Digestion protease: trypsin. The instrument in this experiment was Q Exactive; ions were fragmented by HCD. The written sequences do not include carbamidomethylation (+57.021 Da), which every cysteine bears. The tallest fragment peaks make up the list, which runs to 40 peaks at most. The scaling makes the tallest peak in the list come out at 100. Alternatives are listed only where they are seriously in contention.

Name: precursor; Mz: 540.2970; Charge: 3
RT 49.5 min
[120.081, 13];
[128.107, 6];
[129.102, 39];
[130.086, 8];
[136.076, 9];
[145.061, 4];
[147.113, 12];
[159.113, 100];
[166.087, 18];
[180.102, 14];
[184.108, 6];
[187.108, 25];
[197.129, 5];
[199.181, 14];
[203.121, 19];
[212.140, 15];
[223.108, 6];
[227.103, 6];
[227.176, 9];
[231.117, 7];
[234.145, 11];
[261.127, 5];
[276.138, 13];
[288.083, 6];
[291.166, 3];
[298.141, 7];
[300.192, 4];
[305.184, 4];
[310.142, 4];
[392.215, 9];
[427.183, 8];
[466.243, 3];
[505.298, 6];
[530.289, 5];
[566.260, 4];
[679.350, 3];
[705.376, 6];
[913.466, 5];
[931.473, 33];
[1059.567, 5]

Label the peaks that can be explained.
y1 147.113, y2 234.145, y3 305.184, y4 392.215, y5 505.298, y7 705.376, y9 931.473, y9 2+ 466.243, y10 1059.567, y10 2+ 530.289, b2 187.108, b3 300.192, y1-H2O 129.102, y1-NH3 130.086, y9-H2O 913.466, a2 159.113, int LL-CO 199.181, int PE 227.103, int LL 227.176, int LM[+15.9949] 261.127, int M[+15.9949]K 276.138, int PEA 298.141, int PEAE 427.183

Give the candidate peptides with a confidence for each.
SVLLM[+15.9949]KPEAELSASK
Probability correct: 0.99

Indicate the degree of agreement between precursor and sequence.
Referenced to the computed m/z of 540.2955, the error is +2.7 ppm.

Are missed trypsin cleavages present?
No missed cleavages.

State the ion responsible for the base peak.
The ion a2 gives the peak at m/z 159.113; it corresponds to the first 2 residues (SV), charge 1+, minus CO.

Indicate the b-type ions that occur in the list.
b2 and b3.